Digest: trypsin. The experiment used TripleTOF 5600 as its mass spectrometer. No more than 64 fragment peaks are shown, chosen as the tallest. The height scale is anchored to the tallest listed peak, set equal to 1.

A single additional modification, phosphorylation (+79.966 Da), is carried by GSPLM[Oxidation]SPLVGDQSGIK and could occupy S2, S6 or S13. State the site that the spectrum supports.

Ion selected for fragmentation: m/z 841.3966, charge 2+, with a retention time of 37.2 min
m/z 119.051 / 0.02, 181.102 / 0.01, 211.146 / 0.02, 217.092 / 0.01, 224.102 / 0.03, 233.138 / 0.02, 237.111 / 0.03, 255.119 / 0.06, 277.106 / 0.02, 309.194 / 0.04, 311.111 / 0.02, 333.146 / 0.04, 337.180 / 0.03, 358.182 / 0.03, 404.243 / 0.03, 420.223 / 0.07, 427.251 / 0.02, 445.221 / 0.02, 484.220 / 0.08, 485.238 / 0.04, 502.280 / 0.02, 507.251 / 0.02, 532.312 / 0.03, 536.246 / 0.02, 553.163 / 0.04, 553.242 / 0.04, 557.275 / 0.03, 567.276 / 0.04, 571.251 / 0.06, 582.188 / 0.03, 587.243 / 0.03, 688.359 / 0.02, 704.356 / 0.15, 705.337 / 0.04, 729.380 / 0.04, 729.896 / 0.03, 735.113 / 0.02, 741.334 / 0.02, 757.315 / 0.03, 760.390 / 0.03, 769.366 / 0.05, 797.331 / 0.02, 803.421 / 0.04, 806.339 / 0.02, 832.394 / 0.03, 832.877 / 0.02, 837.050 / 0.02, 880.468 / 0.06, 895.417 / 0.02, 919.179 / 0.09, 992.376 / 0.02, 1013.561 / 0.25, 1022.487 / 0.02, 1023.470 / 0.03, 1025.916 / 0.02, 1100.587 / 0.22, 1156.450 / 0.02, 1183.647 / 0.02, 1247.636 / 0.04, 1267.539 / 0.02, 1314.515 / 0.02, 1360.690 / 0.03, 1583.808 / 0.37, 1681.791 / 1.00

When tested against y14++ at 729.380, y11 at 1100.587 and y12 at 1247.636, the placement at S2 holds and the placement at S6 does not. The ion evidence from y7 at 704.356, y10 at 1013.561 and y11 at 1100.587 matches a modified S2 and not a modification on S13. Modification site S2, peptide GS[Phospho]PLM[Oxidation]SPLVGDQSGIK.

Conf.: 0.99
Assigned peaks: {"1013.56": "y10", "1100.59": "y11", "704.36": "y7", "484.22": "b5-H3PO4", "880.47": "b9-H3PO4", "571.25": "b6-H3PO4", "803.42": "y8", "729.38": "y14++", "1247.64": "y12", "224.10": "b3-H3PO4", "404.24": "y4", "582.19": "b5", "532.31": "y5", "832.39": "p-H2O++", "1360.69": "y13", "337.18": "b4-H3PO4", "832.88": "p-NH3++"}